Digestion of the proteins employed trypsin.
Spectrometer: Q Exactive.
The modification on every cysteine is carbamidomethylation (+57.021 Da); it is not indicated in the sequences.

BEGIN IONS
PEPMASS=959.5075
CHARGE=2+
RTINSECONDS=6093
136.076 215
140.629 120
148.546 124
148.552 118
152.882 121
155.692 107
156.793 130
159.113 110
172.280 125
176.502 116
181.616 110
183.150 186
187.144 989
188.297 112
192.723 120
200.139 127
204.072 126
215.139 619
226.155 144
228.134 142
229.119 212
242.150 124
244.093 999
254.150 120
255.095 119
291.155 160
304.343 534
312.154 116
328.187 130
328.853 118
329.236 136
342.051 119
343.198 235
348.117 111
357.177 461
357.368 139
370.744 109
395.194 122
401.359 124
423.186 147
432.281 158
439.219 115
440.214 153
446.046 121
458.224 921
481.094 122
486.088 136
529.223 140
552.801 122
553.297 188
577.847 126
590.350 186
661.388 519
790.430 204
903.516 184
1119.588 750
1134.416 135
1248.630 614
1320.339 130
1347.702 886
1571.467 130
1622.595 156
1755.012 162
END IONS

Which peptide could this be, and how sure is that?
TLQDIVESELEAGTTLAK
ID confidence: 99%
Could also be: none found

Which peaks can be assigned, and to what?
{"432.281": "y4", "590.350": "y6", "661.388": "y7", "790.430": "y8", "903.516": "y9", "1119.588": "y11", "1248.630": "y12", "1347.702": "y13", "215.139": "b2", "343.198": "b3", "458.224": "b4", "200.139": "y2-H2O", "440.214": "b4-H2O", "553.297": "b5-H2O", "187.144": "a2", "229.119": "internal DI", "242.150": "internal LQ", "244.093": "internal QD", "328.187": "internal DIV", "357.177": "internal LQD"}